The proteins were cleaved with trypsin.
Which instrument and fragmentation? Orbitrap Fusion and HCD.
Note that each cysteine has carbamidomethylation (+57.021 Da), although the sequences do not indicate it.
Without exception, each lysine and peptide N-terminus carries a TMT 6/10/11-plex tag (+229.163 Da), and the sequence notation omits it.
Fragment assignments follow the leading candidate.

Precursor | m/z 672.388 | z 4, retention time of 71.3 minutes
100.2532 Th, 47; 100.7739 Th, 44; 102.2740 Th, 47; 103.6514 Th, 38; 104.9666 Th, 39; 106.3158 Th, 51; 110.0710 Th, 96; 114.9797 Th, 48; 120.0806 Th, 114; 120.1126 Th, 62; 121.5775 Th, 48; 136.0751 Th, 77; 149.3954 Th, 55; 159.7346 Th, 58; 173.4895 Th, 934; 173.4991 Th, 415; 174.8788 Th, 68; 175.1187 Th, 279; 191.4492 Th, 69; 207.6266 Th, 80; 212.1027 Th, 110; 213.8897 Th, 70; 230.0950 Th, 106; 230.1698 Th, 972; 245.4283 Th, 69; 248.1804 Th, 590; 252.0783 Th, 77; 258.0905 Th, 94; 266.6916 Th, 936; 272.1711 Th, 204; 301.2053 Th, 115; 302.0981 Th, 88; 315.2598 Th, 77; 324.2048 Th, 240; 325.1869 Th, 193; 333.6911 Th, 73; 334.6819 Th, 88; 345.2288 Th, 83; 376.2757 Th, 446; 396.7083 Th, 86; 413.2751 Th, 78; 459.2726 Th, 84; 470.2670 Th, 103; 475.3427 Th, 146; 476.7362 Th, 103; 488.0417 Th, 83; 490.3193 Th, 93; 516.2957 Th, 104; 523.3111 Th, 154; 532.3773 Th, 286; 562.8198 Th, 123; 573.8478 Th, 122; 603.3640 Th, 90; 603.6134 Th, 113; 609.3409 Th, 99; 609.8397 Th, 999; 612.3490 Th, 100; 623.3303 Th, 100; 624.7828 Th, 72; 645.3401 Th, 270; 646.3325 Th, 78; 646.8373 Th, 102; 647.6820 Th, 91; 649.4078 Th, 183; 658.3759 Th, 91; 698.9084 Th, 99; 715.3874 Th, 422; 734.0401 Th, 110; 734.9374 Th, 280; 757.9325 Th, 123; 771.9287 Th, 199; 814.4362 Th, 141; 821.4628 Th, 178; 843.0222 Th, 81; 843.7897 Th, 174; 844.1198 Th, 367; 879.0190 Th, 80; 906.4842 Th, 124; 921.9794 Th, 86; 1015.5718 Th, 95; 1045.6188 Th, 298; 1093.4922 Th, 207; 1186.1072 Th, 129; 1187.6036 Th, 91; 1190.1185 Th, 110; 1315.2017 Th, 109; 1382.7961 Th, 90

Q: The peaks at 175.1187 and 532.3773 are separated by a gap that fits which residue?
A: It works out to 357.2586, which fits lysine (K) with a TMT 6/10/11-plex tag (residue mass 357.2579).

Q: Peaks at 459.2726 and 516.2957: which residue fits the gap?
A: The gap is 57.0231, which matches glycine (G), residue mass 57.0215.

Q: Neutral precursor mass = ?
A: First m/z − 1.00728, then × 4: 2685.523 Da.

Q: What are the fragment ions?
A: y1 = 175.12, intact tag = 230.17, y2^2+ = 266.69, b1 = 301.21, y3^2+ = 324.20, PNL internal = 325.19, b3 = 459.27, b4 = 516.30, y7^2+ = 523.31, y2 = 532.38, SGTK internal = 603.36, b8^2+ = 609.84, b10^2+ = 715.39, y11^2+ = 734.94, b11^2+ = 771.93, b12^2+ = 821.46, y7 = 1045.62

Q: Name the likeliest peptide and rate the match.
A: AASGTKEDPNLVPSITN[Deamidated]KR (prob. 99%)

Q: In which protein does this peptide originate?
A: Cytochrome c oxidase subunit 5B, mitochondrial (COX5B, Q5S3G4), residues 69 to 87.